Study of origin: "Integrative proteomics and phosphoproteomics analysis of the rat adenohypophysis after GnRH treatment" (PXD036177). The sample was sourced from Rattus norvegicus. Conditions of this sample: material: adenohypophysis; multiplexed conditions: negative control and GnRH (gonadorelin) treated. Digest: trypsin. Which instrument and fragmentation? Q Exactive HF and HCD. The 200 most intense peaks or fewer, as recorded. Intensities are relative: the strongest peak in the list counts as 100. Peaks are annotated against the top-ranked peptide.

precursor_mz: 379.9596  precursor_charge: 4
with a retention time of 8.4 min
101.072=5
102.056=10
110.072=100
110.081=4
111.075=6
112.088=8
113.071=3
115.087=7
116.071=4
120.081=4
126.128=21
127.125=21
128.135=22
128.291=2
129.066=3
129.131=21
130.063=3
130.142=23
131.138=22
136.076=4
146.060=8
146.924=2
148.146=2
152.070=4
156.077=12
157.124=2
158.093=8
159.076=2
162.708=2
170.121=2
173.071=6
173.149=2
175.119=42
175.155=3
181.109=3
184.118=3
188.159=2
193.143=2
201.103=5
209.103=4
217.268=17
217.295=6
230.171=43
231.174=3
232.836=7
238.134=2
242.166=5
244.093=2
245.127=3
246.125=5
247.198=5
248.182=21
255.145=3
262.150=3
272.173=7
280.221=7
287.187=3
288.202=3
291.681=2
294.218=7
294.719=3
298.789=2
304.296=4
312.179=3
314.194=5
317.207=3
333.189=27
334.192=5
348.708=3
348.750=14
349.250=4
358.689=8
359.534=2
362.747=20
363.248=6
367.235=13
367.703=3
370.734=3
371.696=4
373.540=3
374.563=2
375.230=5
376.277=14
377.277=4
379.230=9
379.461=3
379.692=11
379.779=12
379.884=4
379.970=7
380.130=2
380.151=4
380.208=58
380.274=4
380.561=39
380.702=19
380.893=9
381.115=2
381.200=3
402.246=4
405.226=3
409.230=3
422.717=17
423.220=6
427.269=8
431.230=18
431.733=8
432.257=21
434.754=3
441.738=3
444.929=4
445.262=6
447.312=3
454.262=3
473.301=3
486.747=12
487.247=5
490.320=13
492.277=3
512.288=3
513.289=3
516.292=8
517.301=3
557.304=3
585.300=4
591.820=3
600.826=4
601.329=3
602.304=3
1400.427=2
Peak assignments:
m/z 101.072: immonium Q
m/z 110.072: immonium H
m/z 111.075: immonium H iso1
m/z 112.088: immonium R-NH3
m/z 126.128: reporter
m/z 127.125: reporter
m/z 128.135: reporter
m/z 129.131: reporter
m/z 130.142: reporter
m/z 131.138: reporter
m/z 158.093: y1-NH3
m/z 175.119: y1
m/z 184.118: b1 2+
m/z 230.171: intact tag
m/z 231.174: intact tag iso1
m/z 245.127: y2-NH3
m/z 262.150: y2
m/z 333.189: y3
m/z 334.192: y3 iso1
m/z 358.689: b4 2+
m/z 422.717: b5 2+
m/z 423.220: b5 2+ iso1
m/z 432.257: y4
m/z 486.747: b6 2+
m/z 487.247: b6 2+ iso1
Call: [TMT6plex]-HPHDQQLVASR (prob. 99%)
Molecular formula: C62[13C]4H106N21[15N]O19; Theoretical neutral mass: 1515.8109 Da; Share of listed intensity explained: 42%; Backbone bonds with an ion: 8 of 10; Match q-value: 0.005; Neutral mass: 1515.809 Da